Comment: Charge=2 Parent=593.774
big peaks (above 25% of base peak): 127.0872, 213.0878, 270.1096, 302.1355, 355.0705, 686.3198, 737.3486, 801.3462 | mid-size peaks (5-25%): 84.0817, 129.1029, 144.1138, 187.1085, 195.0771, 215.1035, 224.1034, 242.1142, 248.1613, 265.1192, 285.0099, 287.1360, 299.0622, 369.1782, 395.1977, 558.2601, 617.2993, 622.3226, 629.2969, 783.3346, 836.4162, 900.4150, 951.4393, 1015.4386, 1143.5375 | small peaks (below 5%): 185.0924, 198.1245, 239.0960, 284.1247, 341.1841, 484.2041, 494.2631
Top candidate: K[Carbamyl]DVDGAYM[Oxidation]TK (favoured); alternatively [Carbamyl]-KDVDGAYM[Oxidation]TK (outside chance)
Protein match: Keratin, type II cytoskeletal 1 (KRT1, P04264)
Protein positions: 289-298
Species: Homo sapiens
Interpreted peaks (top candidate):
- y(7)+, 801.3462
- b(2)-NH3+, 270.1096
- y(6)+, 686.3198
- y(7)-CH4SO+, 737.3486
- y(8)+, 900.4150
- y(6)-CH4SO+, 622.3226
- imm(K-NH3), 84.0817
- y(9)+, 1015.4386
- y(8)-CH4SO+, 836.4162
- y(3)+, 395.1977
- internal DV-CO, 187.1085
- b(3)-NH3+, 369.1782
- y(9)-CH4SO+, 951.4393
- internal DV, 215.1035
- b(6)+, 629.2969
- y(1)-H2O+, 129.1029
- a(1)+, 144.1138
- y(2)+, 248.1613
- b(2)+, 287.1360
- y(7)-H2O+, 783.3346
- b(4)-NH3+, 484.2041
- y(4)-CH4SO+, 494.2631

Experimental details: The biological material was derived from Enterobacter cloacae. The sample: strain: ATCC 23355; material: cell lysate; extract: streptavidin enrichment of click-labelled proteins. The proteins underwent trypsin digestion. Analysis was carried out on Q Exactive Plus. These are deconvoluted peaks, so an ion of higher charge, the precursor included, can appear at its 1+ m/z.